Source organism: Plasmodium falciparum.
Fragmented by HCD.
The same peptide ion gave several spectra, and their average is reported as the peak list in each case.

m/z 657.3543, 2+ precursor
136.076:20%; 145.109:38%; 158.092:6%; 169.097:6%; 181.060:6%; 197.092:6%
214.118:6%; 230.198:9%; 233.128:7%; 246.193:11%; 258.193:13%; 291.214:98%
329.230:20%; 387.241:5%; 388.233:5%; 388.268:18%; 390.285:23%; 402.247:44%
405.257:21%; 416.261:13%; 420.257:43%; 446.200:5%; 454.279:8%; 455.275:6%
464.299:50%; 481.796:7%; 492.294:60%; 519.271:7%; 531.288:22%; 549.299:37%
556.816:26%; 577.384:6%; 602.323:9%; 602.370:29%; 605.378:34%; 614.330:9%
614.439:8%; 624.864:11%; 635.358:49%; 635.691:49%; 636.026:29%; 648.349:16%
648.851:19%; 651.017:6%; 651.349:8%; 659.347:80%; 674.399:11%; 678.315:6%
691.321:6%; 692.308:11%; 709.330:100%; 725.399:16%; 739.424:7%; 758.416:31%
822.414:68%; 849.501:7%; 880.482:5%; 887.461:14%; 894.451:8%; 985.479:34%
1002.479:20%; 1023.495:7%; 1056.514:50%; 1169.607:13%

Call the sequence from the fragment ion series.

The precursor's neutral mass is 1312.694 Da, given m/z 657.3543 and charge 2+.

Here is the y series, read from the C-terminus and starting from water plus a proton (19.018):
y1 291.214: +272.196 = K(+144.10)
y2 420.257: +129.043 = E
y3 549.299: +129.042 = E
y 709.330: +160.031 = perhaps C + G (order unknown)
y 822.414: +113.084 = L/I
y 985.479: +163.065 = Y
y 1056.514: +71.035 = A
Last y ion to whole peptide (MH+): 257.19 = L/I with the terminal +144.10

b series, N-terminal end first, starting from the mass of a proton (1.007):
b1 258.193: +257.186 = L/I with the terminal +144.10
b2 329.230: +71.037 = A
b3 492.294: +163.064 = Y
b4 605.378: +113.084 = L/I
b6 894.451: +289.073 = perhaps C + W (order unknown)
b7 1023.495: +129.044 = E
From the final b ion to the full peptide (MH+, water subtracted): 272.20 = K(+144.10)

So far the sequence reads [+144.1021]-LAYL(160.031 Da)EEK[+144.1021], with masses in place of the unread parts. Mass does not tell L from I, so L stands for either.

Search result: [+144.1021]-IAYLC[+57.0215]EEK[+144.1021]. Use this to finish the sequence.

160.031: C[+57.0215], 160.031 by calculation
Peptide mass: 1312.694 Da (calculated).

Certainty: very strong
Assigned peaks: Imm-Y at 136.076; tag ion at 145.109; a1+ at 230.198; b1+ at 258.193; y1+ at 291.214; b2+ at 329.230; y2-H2O+ at 402.247; y2+ at 420.257; a3+ at 464.299; b3+ at 492.294; y3-H2O+ at 531.288; y3+ at 549.299; a4+ at 577.384; b4+ at 605.378; precursor-H2O++ at 648.349; precursor-H2O++ iso1 at 648.851; y4-H2O+ at 691.321; y4-NH3+ at 692.308; y4+ at 709.330; y5+ at 822.414; b6+ at 894.451; y6+ at 985.479; b7+ at 1023.495; y7+ at 1056.514